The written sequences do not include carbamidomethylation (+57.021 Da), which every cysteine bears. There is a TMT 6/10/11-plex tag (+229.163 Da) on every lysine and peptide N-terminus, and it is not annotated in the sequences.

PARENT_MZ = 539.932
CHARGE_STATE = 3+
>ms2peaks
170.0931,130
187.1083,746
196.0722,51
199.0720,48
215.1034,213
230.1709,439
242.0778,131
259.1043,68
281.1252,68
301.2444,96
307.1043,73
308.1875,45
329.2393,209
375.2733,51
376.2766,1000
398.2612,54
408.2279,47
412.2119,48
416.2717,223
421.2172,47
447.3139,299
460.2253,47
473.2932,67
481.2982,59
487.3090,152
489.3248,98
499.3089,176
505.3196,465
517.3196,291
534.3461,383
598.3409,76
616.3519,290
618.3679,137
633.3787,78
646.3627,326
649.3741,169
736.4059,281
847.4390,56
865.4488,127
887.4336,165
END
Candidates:
* VSTEGS(ph)DQEK [confident]
Modifications: phosphorylation on S6
Chemical formula: C58[13C]8H111N14[15N]2O28P
Theoretical neutral mass: 1616.7700 Da
Explained intensity: 56%
Protein: Peptidyl-glycine alpha-amidating monooxygenase (Pam, P97467)
Protein positions: 947-956
Species: Mus musculus
Interpreted peaks: {"y1": 376.2766, "y2": 505.3196, "y3": 633.3787, "b1": 329.2393, "b2": 416.2717, "b3": 517.3196, "b4": 646.3627, "y2-H2O": 487.3090, "y3-NH3": 616.3519, "y3-H2O 2+": 308.1875, "b2-H2O": 398.2612, "b3-H2O": 499.3089, "b7-H3PO4": 887.4336, "a1": 301.2444, "a3": 489.3248, "a4": 618.3679, "cleaved tag": 230.1709}

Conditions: The sample originates from Mus musculus. Sample details: strain: C57BL/6J; material: pancreatic islets.